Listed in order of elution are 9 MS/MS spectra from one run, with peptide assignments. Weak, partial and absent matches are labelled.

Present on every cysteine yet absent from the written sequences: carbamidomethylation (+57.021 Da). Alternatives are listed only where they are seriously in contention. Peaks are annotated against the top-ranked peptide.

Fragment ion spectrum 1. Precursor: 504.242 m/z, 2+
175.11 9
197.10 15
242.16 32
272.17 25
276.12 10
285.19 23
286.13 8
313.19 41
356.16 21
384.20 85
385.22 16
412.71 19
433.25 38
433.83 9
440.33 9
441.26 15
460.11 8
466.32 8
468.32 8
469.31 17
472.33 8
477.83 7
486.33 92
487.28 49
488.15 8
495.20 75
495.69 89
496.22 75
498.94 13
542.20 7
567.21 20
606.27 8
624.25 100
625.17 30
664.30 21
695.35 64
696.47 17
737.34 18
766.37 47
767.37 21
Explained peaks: 466.32 = y(4), 567.21 = y(5), 624.25 = y(6), 695.35 = y(7), 766.37 = y(8), 433.25 = y(9)²⁺, 242.16 = b(3), 313.19 = b(4), 384.20 = b(5), 441.26 = b(6), 542.20 = b(7), 606.27 = y(6)-H2O, 285.19 = a(4), 495.69 = prec-H2O²⁺, 385.22 = b(5) isotope, 625.17 = y(6) isotope, 696.47 = y(7) isotope, 767.37 = y(8) isotope
Match: AAVAAGTDM(ox)GK
How sure: confident
Alternative assignments: -
Mods: oxidation on M9
Bonds covered: 6 of 10
Observed mass: 1006.469 Da

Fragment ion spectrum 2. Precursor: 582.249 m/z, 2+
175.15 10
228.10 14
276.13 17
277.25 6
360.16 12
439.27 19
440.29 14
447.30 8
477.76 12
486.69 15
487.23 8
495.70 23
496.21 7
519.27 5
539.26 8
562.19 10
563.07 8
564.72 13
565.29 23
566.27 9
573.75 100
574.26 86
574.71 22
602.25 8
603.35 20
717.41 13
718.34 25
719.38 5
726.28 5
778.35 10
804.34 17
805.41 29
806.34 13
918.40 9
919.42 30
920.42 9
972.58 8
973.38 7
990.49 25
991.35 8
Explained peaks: 276.13 = y(2), 439.27 = y(3), 602.25 = y(4), 717.41 = y(5), 804.34 = y(6), 918.40 = y(7), 360.16 = b(4), 447.30 = b(5), 562.19 = b(6), 228.10 = b(3)-H2O, 175.15 = y(1) or b(2)
Match: SSANSDYYTR
How sure: confident
Alternative assignments: -
Mods: none
Bonds covered: 6 of 9
Observed mass: 1162.483 Da

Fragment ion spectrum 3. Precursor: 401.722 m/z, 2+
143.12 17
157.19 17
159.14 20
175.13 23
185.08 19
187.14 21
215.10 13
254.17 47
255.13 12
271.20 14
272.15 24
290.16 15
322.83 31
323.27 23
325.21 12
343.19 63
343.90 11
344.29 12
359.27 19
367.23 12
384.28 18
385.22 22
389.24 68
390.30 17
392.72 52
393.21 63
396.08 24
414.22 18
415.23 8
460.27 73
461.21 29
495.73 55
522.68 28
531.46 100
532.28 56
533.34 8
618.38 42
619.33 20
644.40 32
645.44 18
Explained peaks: 175.13 = y(1), 290.16 = y(2), 389.24 = y(3), 460.27 = y(4), 531.46 = y(5), 644.40 = y(6), 322.83 = y(6)²⁺, 159.14 = b(2), 272.15 = b(3), 343.19 = b(4), 414.22 = b(5), 157.19 = y(1)-H2O, 254.17 = b(3)-H2O, 325.21 = b(4)-H2O, 393.21 = prec-H2O²⁺, 390.30 = y(3) isotope, 461.21 = y(4) isotope
Match: ASLAAVDR
How sure: confident
Alternative assignments: -
Mods: none
Bonds covered: 6 of 7
Observed mass: 801.429 Da

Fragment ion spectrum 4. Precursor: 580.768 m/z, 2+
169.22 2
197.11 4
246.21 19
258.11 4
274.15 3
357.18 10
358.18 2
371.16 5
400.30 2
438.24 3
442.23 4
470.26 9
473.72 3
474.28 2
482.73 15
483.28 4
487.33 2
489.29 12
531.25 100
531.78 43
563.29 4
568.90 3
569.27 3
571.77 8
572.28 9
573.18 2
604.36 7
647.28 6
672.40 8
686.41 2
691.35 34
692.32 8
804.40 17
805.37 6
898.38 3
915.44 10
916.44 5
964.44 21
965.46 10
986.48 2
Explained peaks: 246.21 = y(2), 489.29 = y(4), 604.36 = y(5), 691.35 = y(6), 804.40 = y(7), 964.44 = y(8), 482.73 = y(8)²⁺, 531.25 = y(9)²⁺, 197.11 = b(2), 357.18 = b(3), 470.26 = b(4), 672.40 = b(6), 915.44 = b(8), 986.48 = b(9), 473.72 = y(8)-H2O²⁺, 898.38 = b(8)-NH3, 169.22 = a(2), 442.23 = a(4), 571.77 = prec-H2O²⁺, 692.32 = y(6) isotope, 805.37 = y(7) isotope, 916.44 = b(8) isotope, 965.46 = y(8) isotope
Match: VPCLSDNEAR
How sure: confident
Alternative assignments: -
Mods: only the fixed ones
Bonds covered: 8 of 9
Observed mass: 1159.521 Da

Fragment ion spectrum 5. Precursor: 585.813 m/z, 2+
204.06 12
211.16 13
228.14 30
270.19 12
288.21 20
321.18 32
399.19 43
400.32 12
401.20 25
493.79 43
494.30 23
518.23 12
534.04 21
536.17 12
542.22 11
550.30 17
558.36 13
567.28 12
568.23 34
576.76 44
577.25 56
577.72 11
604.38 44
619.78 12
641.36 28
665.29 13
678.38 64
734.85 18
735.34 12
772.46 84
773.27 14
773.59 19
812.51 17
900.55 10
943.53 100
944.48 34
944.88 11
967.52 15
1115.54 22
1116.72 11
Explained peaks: 204.06 = y(2), 604.38 = y(6), 772.46 = y(8), 943.53 = y(10), 228.14 = b(2), 399.19 = b(4), 567.28 = b(6), 967.52 = b(10), 211.16 = b(2)-NH3, 550.30 = b(6)-NH3, 577.25 = prec-H2O²⁺, 400.32 = b(4) isotope, 773.27 = y(8) isotope, 944.48 = y(10) isotope
Match: VQGNPAPFGVGK
How sure: probable
Alternative assignments: -
Mods: none
Bonds covered: 4 of 11
Observed mass: 1169.611 Da

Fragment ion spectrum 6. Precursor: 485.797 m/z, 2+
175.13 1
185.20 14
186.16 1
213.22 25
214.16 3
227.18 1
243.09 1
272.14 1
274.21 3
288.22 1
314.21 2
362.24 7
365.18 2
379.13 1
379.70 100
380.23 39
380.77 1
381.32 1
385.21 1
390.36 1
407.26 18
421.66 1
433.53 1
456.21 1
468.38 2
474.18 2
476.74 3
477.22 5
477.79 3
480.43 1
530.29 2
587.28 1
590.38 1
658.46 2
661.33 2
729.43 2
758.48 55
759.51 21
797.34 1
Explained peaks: 758.48 = y(8), 379.70 = y(8)²⁺, 213.22 = b(2), 468.38 = b(5), 185.20 = a(2), 476.74 = prec-H2O²⁺, 759.51 = y(8) isotope
Match: VLPASLGVSK
How sure: confident
Alternative assignments: -
Mods: none
Bonds covered: 2 of 9
Observed mass: 969.579 Da

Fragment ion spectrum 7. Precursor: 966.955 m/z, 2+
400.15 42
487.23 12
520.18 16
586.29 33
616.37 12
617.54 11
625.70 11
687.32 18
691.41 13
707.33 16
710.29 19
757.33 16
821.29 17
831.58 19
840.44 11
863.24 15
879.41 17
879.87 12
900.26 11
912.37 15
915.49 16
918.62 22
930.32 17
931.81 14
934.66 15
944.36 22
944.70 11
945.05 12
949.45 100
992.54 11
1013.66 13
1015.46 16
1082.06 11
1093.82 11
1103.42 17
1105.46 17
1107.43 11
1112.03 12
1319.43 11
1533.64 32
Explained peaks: 400.15 = y(4), 586.29 = y(6), 687.32 = y(7), 944.36 = y(10), 1015.46 = y(11), 1533.64 = b(16), 900.26 = b(9)-H2O, 1105.46 = a(12)
Match: LTEAEADTSAGSLTGEPAGR
How sure: probable
Alternative assignments: -
Mods: none
Bonds covered: 5 of 19
Observed mass: 1931.895 Da

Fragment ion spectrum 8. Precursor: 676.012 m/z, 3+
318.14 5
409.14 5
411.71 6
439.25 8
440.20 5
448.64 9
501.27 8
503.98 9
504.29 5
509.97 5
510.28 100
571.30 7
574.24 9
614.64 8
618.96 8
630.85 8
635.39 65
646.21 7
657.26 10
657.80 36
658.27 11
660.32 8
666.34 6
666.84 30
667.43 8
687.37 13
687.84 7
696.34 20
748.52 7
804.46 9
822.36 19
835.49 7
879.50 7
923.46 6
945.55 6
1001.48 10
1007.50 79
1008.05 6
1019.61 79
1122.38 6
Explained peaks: 439.25 = y(3), 635.39 = y(5), 318.14 = y(5)²⁺, 748.52 = y(6), 835.49 = y(7), 1019.61 = y(9), 510.28 = y(9)²⁺, 574.24 = y(10)²⁺, 822.36 = b(8), 411.71 = b(8)²⁺, 879.50 = b(9), 1007.50 = b(10), 504.29 = b(10)²⁺, 696.34 = b(14)²⁺, 501.27 = y(9)-H2O²⁺, 804.46 = b(8)-H2O, 630.85 = b(13)-H2O²⁺, 687.37 = b(14)-H2O²⁺
Match: NAHAIDSLGQPSSLPVYTR
How sure: probable
Alternative assignments: -
Mods: none
Bonds covered: 7 of 18
Observed mass: 2025.014 Da

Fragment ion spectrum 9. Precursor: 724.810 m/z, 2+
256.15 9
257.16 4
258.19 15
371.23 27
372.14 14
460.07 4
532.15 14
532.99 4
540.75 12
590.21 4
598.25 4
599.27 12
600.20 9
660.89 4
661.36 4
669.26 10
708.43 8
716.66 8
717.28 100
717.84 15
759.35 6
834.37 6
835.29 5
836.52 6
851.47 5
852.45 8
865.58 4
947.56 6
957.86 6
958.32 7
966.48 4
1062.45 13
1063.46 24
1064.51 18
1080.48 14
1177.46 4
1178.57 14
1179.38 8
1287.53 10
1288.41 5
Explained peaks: 834.37 = y(8), 256.15 = b(3), 371.23 = b(4), 598.25 = b(6)-NH3
Match: (ac)-AAADPM(ox)PADMAAMK
How sure: possible
Alternative assignments: (ac)-AAADPMPADM(ox)AAMK - unlikely; (ac)-AAADPMPADMAAM(ox)K - unlikely
Observed mass: 1447.605 Da

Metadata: Sample origin: Prymnesium parvum. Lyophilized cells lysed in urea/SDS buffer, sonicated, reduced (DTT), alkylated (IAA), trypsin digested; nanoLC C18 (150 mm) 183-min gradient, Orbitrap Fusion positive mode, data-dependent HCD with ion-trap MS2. Conditions of this sample: strain: 12B1; material: lyophilized cell pellet; extract: tryptic peptides (urea/SDS lysate). The protein sample was treated with trypsin for digestion. Which instrument and fragmentation? Orbitrap Fusion and CID. Expect fragment mass errors of up to 0.5 m/z.